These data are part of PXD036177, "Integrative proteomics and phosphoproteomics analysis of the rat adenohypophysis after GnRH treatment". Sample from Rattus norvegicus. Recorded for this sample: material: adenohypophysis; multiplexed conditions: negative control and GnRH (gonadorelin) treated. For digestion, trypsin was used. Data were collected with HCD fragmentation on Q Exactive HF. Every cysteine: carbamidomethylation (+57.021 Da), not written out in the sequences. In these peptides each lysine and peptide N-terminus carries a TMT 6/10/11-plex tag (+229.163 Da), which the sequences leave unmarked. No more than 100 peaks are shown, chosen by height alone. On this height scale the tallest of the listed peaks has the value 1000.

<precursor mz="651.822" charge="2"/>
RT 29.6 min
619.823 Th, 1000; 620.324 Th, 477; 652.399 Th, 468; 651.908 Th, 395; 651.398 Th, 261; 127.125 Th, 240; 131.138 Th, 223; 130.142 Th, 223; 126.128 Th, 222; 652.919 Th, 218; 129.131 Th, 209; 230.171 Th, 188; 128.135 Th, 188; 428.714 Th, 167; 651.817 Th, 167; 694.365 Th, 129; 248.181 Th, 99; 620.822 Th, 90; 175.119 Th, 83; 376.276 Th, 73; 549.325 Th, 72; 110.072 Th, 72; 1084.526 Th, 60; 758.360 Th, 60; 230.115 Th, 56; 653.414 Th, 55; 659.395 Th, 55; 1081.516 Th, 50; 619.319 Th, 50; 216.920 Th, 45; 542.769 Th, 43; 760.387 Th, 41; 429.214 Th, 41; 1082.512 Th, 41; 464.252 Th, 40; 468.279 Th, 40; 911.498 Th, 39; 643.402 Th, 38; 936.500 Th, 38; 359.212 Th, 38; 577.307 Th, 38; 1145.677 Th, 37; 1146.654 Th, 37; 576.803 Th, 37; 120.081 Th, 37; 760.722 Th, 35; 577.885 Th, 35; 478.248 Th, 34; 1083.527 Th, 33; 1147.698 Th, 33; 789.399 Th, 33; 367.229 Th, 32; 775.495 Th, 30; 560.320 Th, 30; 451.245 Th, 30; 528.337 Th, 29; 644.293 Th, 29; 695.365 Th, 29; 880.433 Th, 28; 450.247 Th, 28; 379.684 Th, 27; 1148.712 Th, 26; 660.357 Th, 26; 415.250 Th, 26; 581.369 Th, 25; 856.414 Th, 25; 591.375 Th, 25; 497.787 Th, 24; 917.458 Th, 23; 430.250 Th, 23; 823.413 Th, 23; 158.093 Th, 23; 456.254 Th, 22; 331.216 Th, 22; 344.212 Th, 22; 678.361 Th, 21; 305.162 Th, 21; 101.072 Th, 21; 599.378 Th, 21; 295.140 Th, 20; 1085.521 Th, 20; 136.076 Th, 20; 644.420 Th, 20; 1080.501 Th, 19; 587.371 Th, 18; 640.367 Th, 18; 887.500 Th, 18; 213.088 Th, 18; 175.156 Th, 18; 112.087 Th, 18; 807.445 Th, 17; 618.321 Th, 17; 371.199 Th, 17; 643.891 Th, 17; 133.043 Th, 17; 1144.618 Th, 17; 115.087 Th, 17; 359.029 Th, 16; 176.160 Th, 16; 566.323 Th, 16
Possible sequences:
1. EAFM(+15.99)EQFR, 90%
Molecular formula: C55[13C]4H88N13[15N]O17S; Calculated mass: 1301.6277 Da; Backbone bonds with an ion: 4 of 7; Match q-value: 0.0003; Neutral mass: 1301.629 Da
Assigned peaks:
p-CH4SO++	619.823
p-CH4SO++ isotope	620.324
reporter ion	127.125
reporter ion	131.138
reporter ion	130.142
reporter ion	126.128
reporter ion	129.131
intact tag	230.171
reporter ion	128.135
p++	651.817
p-CH4SO++ 2nd isotope	620.822
y1	175.119
a3	549.325
b1	359.212
imm(F)	120.081
b5-CH4SO	789.399
y7-CH4SO	880.433
y3	450.247
b4-CH4SO	660.357
b6-CH4SO	917.458
b2	430.250
y1-NH3	158.093
a1	331.216
y2-NH3	305.162
imm(Q)	101.072
imm(R-NH3)	112.087